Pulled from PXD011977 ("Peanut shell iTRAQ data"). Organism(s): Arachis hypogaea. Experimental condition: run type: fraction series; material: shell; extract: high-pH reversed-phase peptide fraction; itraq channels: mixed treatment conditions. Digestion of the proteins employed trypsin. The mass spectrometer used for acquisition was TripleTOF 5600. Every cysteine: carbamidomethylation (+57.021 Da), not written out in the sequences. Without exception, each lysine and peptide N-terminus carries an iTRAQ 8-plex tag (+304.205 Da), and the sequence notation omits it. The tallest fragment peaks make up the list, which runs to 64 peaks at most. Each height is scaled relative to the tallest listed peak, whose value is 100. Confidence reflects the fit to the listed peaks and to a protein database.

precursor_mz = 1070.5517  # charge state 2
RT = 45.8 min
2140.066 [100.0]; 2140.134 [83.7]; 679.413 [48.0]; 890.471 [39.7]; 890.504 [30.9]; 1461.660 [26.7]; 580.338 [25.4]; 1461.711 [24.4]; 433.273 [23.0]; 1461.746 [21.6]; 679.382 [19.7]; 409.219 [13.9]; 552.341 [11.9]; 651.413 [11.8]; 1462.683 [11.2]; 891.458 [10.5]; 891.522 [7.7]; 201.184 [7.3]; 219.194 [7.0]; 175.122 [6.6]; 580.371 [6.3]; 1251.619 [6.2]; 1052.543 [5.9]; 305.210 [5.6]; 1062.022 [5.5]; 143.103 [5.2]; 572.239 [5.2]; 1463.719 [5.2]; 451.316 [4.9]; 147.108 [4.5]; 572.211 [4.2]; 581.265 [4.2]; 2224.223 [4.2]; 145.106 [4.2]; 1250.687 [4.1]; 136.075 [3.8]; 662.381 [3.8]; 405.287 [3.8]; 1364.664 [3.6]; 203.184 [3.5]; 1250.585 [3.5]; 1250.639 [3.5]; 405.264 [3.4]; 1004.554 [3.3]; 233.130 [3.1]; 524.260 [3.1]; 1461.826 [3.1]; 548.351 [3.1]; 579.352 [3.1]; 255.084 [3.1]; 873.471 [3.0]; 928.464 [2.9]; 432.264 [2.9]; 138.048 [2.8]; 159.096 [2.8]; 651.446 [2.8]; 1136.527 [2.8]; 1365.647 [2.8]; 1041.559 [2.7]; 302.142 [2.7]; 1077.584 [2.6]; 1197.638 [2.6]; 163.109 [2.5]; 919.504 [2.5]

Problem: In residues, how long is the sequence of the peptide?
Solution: It has 16 residues.

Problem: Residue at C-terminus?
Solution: R, that is, arginine.

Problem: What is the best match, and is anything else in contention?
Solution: QFVPPMMDPVLGDYAR
Probability: 0.99
Other contenders: none in contention

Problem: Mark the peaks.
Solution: 679.41 (b3) | 890.47 (y8) | 580.34 (b2) | 1461.71 (y13) | 433.27 (b1) | 409.22 (y3) | 552.34 (a2) | 651.41 (a3) | 175.12 (y1) | 305.21 (tag ion) | 1062.02 (p-17^2+) | 581.27 (y5) | 136.08 (immonium Y) | 662.38 (b3-17) | 1250.64 (b8) | 1004.55 (b6) | 1136.53 (y10)

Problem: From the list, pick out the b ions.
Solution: b1, b2, b3, b6 and b8.

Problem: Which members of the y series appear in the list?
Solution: y1, y3, y5, y8, y10 and y13.

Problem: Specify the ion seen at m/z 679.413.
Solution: m/z 679.413 = b3; the first 3 residues (QFV), charge 1+.

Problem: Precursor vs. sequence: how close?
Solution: That is an error of +4.1 ppm, since the calculated m/z is 1070.5473.